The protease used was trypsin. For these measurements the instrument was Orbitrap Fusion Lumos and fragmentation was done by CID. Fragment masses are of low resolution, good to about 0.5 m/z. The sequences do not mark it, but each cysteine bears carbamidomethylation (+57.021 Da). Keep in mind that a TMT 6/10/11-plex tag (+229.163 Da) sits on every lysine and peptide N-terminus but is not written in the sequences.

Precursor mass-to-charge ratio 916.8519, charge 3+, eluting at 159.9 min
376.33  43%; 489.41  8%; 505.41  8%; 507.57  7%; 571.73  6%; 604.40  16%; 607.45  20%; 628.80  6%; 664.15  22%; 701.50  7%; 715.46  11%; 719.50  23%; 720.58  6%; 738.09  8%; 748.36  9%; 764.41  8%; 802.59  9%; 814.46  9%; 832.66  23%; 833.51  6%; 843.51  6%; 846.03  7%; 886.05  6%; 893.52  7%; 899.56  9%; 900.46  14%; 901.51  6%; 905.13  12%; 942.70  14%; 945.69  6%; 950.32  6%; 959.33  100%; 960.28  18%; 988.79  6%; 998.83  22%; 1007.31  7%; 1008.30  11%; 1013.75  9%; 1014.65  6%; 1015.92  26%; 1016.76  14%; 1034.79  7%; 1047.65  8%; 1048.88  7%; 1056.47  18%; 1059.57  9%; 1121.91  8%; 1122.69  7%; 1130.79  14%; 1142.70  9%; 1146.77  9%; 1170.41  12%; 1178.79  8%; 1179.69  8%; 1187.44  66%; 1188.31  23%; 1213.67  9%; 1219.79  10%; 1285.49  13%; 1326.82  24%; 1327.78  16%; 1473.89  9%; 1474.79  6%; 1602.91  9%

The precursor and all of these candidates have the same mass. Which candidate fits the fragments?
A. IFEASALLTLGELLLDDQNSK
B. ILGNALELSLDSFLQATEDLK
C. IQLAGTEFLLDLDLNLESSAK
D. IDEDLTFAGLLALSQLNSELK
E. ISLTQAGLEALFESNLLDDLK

ISLTQAGLEALFESNLLDDLK, choice E. In terms of matched b and y ions, the counts are 3 for A, 7 for B, 4 for C, 3 for D and 17 for E.

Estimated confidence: confident
Annotation: b16++ at 959.33, b20++ at 1187.44, y1 at 376.33, b17++ at 1015.92, b11 at 1326.82, y4 at 719.50, y5 at 832.66, b11++ at 664.15, b10++ at 607.45, y3 at 604.40, b11 M+1 at 1327.78, b19++ at 1130.79, b7 at 900.46, y5-H2O at 814.46, b13 at 1602.91, y7 at 1059.57, b10 at 1213.67, b12 at 1473.89, b9 at 1142.70, y8 at 1146.77, b8 at 1013.75, y2 at 489.41, y4-H2O at 701.50, b15-H2O++ at 893.52, b8 M+1 at 1014.65, b6 at 843.51, y4 M+1 at 720.58, y6 at 945.69, b12 M+1 at 1474.79, b7 M+1 at 901.51, y5 M+1 at 833.51